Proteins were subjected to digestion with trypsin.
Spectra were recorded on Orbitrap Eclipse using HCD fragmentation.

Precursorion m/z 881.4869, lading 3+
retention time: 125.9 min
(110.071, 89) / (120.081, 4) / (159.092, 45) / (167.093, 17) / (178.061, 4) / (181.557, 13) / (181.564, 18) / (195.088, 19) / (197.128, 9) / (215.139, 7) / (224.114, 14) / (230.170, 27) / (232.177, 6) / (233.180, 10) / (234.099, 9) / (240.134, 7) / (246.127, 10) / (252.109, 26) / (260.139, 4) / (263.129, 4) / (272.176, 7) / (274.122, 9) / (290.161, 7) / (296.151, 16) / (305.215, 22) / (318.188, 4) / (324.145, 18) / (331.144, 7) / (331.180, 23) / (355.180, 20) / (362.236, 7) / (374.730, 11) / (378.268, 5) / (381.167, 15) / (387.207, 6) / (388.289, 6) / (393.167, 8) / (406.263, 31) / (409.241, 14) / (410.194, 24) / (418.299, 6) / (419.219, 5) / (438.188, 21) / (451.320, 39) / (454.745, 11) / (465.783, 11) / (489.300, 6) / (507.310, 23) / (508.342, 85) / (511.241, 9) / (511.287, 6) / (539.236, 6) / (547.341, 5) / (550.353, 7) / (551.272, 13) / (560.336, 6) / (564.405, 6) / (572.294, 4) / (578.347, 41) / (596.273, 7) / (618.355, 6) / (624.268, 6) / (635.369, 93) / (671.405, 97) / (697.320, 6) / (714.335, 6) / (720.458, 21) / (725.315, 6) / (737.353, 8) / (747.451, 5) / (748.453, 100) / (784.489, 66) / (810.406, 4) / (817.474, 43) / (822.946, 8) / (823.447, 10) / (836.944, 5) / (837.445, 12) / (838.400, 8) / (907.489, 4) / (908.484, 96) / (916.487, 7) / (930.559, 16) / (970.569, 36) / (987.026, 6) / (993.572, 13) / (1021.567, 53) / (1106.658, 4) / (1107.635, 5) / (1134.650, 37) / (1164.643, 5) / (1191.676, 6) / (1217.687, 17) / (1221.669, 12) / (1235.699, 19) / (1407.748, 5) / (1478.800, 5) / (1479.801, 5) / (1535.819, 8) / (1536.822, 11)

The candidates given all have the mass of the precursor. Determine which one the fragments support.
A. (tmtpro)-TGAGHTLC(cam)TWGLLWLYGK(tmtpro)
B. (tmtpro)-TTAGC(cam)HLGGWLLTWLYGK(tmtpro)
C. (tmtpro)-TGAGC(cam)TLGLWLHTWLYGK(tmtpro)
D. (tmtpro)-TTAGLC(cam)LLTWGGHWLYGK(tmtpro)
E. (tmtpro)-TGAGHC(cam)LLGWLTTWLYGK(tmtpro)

D; (tmtpro)-TTAGLC(cam)LLTWGGHWLYGK(tmtpro). Compare the matched b and y ions: 8 for A, 10 for B, 7 for C, 21 for D and 7 for E.

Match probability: 99%
Ions assigned:
b(5)	748.453
y(3)	671.405
b(6)	908.484
b(4)	635.369
immonium H	110.071
y(2)	508.342
y(4)	784.489
b(7)	1021.567
immonium W	159.092
b(3)	578.347
y(1)	451.320
b(8)	1134.650
y(5)	970.569
b(1)	406.263
int GGH	252.109
b(2)	507.310
tag ion	305.215
int WGGH	438.188
a(5)	720.458
b(9)	1235.699
int GH	195.088
int HW	324.145
b(9)-H2O	1217.687
int GH-CO	167.093
int HW-CO	296.151
int GHW	381.167
a(7)	993.572
y(8)	1221.669
b(12) M+1	1536.822
int LC(cam)-CO	246.127
int LT-H2O	197.128
int LC(cam)	274.122
b(12)	1535.819
int GLC(cam)	331.144
a(3)	550.353
int LT	215.139
b(3)-H2O	560.336
b(2)-H2O	489.300
int LC(cam)L	387.207
b(13)^2	836.944
y(6)	1107.635
y(7)	1164.643
y(9)	1407.748
b(11) M+1	1479.801
a(1)	378.268
b(11)	1478.800
a(8)	1106.658